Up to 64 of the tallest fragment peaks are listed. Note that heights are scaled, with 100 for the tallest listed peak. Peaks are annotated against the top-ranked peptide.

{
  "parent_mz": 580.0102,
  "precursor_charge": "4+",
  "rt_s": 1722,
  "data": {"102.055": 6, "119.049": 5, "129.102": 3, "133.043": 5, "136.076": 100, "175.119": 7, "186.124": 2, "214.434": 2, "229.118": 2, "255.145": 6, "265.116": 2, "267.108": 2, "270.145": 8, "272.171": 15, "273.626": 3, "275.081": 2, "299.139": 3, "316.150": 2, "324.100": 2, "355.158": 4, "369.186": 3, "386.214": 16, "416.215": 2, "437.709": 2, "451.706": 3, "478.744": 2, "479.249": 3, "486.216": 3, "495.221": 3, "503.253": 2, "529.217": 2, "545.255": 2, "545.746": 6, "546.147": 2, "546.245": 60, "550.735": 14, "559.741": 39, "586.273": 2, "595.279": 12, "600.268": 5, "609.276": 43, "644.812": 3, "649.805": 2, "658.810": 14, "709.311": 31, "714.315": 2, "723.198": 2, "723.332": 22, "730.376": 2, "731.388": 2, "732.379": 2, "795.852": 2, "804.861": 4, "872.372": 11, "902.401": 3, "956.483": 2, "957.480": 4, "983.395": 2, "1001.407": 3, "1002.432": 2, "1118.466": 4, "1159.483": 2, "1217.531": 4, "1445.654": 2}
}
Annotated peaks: y1 = 175.119; y2 = 272.171; y3 = 386.214; y4 = 546.245; y4^2+ = 273.626; y5 = 709.311; y5^2+ = 355.158; y6 = 872.372; y7 = 1001.407; b3 = 416.215; b4 = 545.255; b7 = 902.401; b7^2+ = 451.706; b8^2+ = 495.221; b9 = 1118.466; b9^2+ = 559.741; b10 = 1217.531; b10^2+ = 609.276; b11^2+ = 658.810; b12 = 1445.654; b12^2+ = 723.332; b13^2+ = 804.861; y2-17 = 255.145; y3-17 = 369.186; y4-17 = 529.217; y4-17^2+ = 265.116; y7-18 = 983.395; b2-17 = 270.145; b8-18^2+ = 486.216; b11-18^2+ = 649.805; b13-18^2+ = 795.852; int(EV) = 229.118; int(C[+57.0215]N) = 275.081; int(SEV) = 316.150; int(YC[+57.0215]) = 324.100; imm. E = 102.055; imm. C(cam) = 133.043; imm. Y = 136.076
Match: TK[+57.0215]EEYGHSEVVEYYC[+57.0215]NPR
Match probability: 65%

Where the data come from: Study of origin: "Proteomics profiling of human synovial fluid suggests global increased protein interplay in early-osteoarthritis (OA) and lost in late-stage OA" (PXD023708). The sample is from Homo sapiens. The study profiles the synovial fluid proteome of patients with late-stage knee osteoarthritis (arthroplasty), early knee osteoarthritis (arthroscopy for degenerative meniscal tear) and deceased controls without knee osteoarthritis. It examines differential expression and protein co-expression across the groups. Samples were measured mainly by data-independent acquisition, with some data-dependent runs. The digest was prepared with trypsin. Acquired on Q Exactive HF-X with HCD.